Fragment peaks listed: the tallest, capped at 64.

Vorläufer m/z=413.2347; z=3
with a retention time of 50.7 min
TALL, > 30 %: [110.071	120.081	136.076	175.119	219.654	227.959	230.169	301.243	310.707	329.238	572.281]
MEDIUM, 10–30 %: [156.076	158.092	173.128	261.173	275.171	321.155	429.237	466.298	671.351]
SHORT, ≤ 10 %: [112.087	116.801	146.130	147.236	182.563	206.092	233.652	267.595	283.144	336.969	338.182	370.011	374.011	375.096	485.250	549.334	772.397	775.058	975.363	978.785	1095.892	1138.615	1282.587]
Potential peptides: {"(tmt)-VHTVSFYR": "99%"}
Mods: a TMT 6/10/11-plex tag on the N-terminus; Calculated monoisotopic mass: 1236.6818 Da; Intensity explained: 64%; Protein: Anillin (scra, Q9V4P1); Organism: Drosophila melanogaster; Cleavage: one end was not made by the enzyme; Order taken from the database: none
Assignments:
immonium H	110.071
immonium R-17	112.087
immonium F	120.081
immonium Y	136.076
y1-17	158.092
y1	175.119
whole tag	230.169
b2(2+)	233.652
b3-18(2+)	275.171
a1	301.243
y2-17	321.155
b1	329.238
y2	338.182
b2	466.298
y3	485.250
b3-18	549.334
y4	572.281
y5	671.351
y6	772.397

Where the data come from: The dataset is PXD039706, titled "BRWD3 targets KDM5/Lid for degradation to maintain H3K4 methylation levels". The sample originates from Drosophila melanogaster. Conditions of this sample: material: embryos; time: 18-24 h after egg laying; extract: anti-HA immunoprecipitation; mixed conditions: BRWD3-HA IP and Oregon-R control IP, 3 replicates each. Enzyme: trypsin. Instrument: Orbitrap Fusion (fragmentation by HCD).